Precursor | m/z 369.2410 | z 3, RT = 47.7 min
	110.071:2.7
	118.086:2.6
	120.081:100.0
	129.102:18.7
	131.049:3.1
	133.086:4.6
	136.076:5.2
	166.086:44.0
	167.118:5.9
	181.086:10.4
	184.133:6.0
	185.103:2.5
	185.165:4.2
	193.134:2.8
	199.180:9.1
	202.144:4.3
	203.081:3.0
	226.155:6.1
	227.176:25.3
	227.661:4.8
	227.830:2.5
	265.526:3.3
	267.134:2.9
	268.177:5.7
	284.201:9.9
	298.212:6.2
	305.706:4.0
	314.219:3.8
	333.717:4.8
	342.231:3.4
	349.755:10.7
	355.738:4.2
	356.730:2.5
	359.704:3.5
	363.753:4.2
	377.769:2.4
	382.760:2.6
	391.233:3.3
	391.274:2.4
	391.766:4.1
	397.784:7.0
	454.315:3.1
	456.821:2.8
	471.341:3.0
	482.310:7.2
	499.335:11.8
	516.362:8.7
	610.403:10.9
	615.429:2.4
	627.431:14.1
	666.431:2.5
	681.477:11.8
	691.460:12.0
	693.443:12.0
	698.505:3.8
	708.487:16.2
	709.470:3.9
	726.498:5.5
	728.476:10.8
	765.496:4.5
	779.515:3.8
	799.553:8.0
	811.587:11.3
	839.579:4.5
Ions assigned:
- immonium F, 120.081
- y_1, 166.086
- y_2, 267.134
- b_2-17, 268.177
- b_5-17(2+), 305.706
- b_5(2+), 314.219
- b_6(2+), 363.753
- a_4, 471.341
- b_4-17, 482.310
- b_4, 499.335
- b_5-17, 610.403
- b_5, 627.431
- a_6, 698.505
- b_6-18, 708.487
- b_6-17, 709.470
- b_6, 726.498
- a_7, 811.587
- b_7, 839.579
Best candidate: KRTLKVLTF (prob. 0.99)
Monoisotopic mass: 1104.7019 Da | Mass error: -0.7 ppm | Matched intensity: 48% | Cleavages seen: 5 of 8 | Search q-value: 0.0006 | Protein's organism: Homo sapiens | Measured neutral mass: 1104.701 Da | Order taken from the database: K1-L4

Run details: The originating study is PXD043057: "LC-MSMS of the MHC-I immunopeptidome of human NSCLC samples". This one is from Homo sapiens. Sample details: material: lung tumor tissue; clinical group: non-small cell lung carcinoma; extract: MHC class I immunoprecipitation (W6/32), eluted peptides. Keep in mind that nobody digested this sample with a protease before measuring it. Acquired on orbitrap.